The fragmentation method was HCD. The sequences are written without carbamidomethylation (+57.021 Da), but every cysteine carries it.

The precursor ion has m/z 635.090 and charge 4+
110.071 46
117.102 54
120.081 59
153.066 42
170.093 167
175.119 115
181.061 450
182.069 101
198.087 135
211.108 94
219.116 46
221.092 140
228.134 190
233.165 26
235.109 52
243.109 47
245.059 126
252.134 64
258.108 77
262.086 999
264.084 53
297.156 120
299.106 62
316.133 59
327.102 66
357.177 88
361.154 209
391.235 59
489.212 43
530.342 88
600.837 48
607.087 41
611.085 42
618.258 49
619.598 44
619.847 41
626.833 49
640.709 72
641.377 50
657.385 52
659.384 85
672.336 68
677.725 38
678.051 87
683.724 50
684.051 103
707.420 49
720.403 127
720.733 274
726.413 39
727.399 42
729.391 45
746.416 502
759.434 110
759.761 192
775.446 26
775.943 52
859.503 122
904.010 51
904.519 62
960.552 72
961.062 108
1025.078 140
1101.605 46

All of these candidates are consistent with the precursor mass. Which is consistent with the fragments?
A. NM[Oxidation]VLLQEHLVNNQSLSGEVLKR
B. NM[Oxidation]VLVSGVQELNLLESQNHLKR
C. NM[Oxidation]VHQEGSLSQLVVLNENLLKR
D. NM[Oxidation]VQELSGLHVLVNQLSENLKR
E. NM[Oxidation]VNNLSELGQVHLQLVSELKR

The answer is D. b and y ions matched: 5 for A, 5 for B, 5 for C, 20 for D and 5 for E.

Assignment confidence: 99%
Explained peaks: b2 262.086; y6 746.416; b3 361.154; internal VQ 228.134; y18++ 1025.078; b2-CH4SO 198.087; b2-NH3 245.059; y7 859.503; b3-CH4SO 297.156; y1 175.119; y20+++ 759.434; y17++ isotope 961.062; y4 530.342; internal VQE 357.177; y5 659.384; internal QE 258.108; y17+++ 640.709; y17++ 960.552; y16++ isotope 904.519; y11++ 657.385; y16++ 904.010; y18+++ 683.724; y5-H2O 641.377; b5 618.258; y10++ 600.837; internal NQ 243.109; imm(H) 110.071; y9 1101.605; y6-NH3 729.391; b4 489.212; y19+++ 726.413; y13++ 775.446